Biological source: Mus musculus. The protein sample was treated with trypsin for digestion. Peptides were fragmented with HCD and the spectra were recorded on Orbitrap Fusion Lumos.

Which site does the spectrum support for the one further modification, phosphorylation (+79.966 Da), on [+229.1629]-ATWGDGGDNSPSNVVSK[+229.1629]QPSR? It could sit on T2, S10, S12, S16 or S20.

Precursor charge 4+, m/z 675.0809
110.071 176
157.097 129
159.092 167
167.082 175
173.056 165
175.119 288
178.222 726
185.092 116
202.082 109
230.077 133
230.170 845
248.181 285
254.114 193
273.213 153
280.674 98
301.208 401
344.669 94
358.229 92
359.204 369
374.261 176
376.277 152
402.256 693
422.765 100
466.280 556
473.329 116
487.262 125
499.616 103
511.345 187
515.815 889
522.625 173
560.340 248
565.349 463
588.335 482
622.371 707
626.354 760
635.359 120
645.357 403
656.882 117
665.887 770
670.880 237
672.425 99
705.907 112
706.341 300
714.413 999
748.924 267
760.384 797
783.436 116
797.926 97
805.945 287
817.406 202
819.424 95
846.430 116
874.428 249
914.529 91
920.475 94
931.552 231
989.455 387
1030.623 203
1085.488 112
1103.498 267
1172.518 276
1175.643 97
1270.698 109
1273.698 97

Assigned site S10: [+229.1629]-ATWGDGGDNS[+79.9663]PSNVVSK[+229.1629]QPSR. Compatible with y(10)^2 at 665.887 and y(11)^2 at 714.413: S10. Not compatible: S12. The ions y(7)^2 at 515.815, y(10)^2 at 665.887 and y(11)^2 at 714.413 fit S10 and not S16. The modification must be on S10, not on T2, to fit b(2) at 402.256, b(3) at 588.335 and b(5) at 760.384.

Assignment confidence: very high
Assignments: [(714.413, "y(11)^2"), (515.815, "y(7)^2"), (230.170, "cleaved tag"), (760.384, "b(5)"), (665.887, "y(10)^2"), (622.371, "y(9)^2"), (402.256, "b(2)"), (466.280, "y(6)^2"), (588.335, "b(3)"), (565.349, "y(8)^2"), (645.357, "b(4)"), (301.208, "b(1)"), (989.455, "b(8)"), (359.204, "y(3)"), (175.119, "y(1)"), (805.945, "y(13)-H3PO4^2"), (1172.518, "b(10)-H3PO4"), (748.924, "y(12)-H3PO4^2"), (1103.498, "b(9)"), (874.428, "b(7)"), (560.340, "a(3)"), (931.552, "y(6)"), (1030.623, "y(7)"), (817.406, "b(6)"), (374.261, "a(2)"), (167.082, "PS-H2O internal"), (159.092, "imm W"), (173.056, "GD internal"), (273.213, "a(1)"), (230.077, "DN internal"), (157.097, "PS-CO internal"), (487.262, "y(4)"), (656.882, "y(10)-H2O^2"), (846.430, "a(7)"), (185.092, "PS internal"), (1085.488, "b(9)-H2O"), (705.907, "y(11)-NH3^2"), (202.082, "SN internal"), (422.765, "y(5)^2"), (672.425, "VSK[+229.1629]Q internal"), (920.475, "y(16)-H3PO4^2"), (914.529, "y(6)-NH3")]